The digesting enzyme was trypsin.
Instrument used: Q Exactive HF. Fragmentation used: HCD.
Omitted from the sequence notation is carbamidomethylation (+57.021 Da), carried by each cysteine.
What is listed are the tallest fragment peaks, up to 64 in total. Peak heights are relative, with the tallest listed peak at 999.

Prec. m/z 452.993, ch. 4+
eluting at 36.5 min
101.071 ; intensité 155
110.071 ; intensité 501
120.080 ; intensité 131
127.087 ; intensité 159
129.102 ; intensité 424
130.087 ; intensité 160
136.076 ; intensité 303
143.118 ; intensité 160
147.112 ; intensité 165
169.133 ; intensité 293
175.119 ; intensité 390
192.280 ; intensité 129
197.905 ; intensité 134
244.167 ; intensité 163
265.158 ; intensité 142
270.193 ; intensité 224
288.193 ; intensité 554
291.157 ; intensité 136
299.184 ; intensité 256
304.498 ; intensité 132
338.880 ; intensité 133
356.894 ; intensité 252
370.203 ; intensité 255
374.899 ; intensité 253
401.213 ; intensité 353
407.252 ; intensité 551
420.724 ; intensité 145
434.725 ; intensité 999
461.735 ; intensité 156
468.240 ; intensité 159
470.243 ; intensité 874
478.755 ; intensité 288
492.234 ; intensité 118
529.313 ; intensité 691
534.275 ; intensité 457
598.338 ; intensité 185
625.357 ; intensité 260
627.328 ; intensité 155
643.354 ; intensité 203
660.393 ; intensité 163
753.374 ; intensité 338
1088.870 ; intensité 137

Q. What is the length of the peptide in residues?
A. 15 residues long.

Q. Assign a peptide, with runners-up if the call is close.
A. LRAFHNEAQVNPERK 99%

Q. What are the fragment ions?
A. b7++ (434.725), b8++ (470.243), y4+ (529.313), Imm-H (110.071), b9++ (534.275), y1-H2O+ (129.102), b5+ (625.357), b6++ (370.203), b2+ (270.193), y5+ (643.354), y1+ (147.112), y1-NH3+ (130.087), b2-NH3++ (127.087), b8-NH3++ (461.735), Imm-Q (101.071), y4++ (265.158), Imm-F (120.080)

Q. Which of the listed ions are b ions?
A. b2, b5, b6, b7, b8 and b9.

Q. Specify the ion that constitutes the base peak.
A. m/z 434.725 is due to b7++, that is, the first 7 residues (LRAFHNE), charge 2+.

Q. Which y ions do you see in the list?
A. y1, y4 and y5.